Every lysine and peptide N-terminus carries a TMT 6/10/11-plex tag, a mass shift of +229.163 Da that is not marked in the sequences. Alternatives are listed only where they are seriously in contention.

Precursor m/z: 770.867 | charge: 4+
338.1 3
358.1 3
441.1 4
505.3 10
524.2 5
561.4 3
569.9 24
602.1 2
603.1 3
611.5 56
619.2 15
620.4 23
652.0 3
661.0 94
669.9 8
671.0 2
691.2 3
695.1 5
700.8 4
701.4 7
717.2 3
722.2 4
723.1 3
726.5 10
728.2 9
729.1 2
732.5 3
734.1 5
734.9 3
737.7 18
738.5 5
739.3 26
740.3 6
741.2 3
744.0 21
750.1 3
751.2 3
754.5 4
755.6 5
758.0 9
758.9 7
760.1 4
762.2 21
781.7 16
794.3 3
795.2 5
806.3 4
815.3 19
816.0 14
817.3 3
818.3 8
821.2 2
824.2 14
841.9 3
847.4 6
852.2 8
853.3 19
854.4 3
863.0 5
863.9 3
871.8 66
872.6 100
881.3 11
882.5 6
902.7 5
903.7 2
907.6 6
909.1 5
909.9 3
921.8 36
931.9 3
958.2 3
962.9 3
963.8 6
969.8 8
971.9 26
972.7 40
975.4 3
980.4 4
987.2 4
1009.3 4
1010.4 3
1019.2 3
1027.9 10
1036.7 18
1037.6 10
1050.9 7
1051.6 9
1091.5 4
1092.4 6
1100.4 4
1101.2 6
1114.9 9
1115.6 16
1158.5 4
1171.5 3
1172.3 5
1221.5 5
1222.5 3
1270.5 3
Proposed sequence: GAFNFDQETVINPETGEQIQSWYR, carrying a sodium ion in place of a proton (+21.982 Da) at an undetermined site (fairly high, 90%)
From protein: Dipeptidyl peptidase 3 (DPP3, Q9NY33)
Residues: 467-490
Organism: Homo sapiens
Ions assigned:
338.1 → y2
524.2 → y3
611.5 → y4
739.3 → y5
980.4 → y7
815.3 → y13++
871.8 → y14++
921.8 → y15++
971.9 → y16++
1036.7 → y17++
505.3 → b3
619.2 → b4
881.3 → b6
1009.3 → b7
569.9 → b8++
620.4 → b9++
669.9 → b10++
726.5 → b11++
1114.9 → b18++
740.3 → y5 iso1
882.5 → b6 iso1
1010.4 → b7 iso1

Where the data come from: Organism(s): Homo sapiens. Conditions of this sample: material: nuclear lysate; extract: streptavidin enrichment of biotin-tagged chromatin proteins. For digestion, trypsin was used. Acquisition: CID on LTQ Orbitrap. Low-resolution MS/MS; allow 0.5 m/z on fragment masses.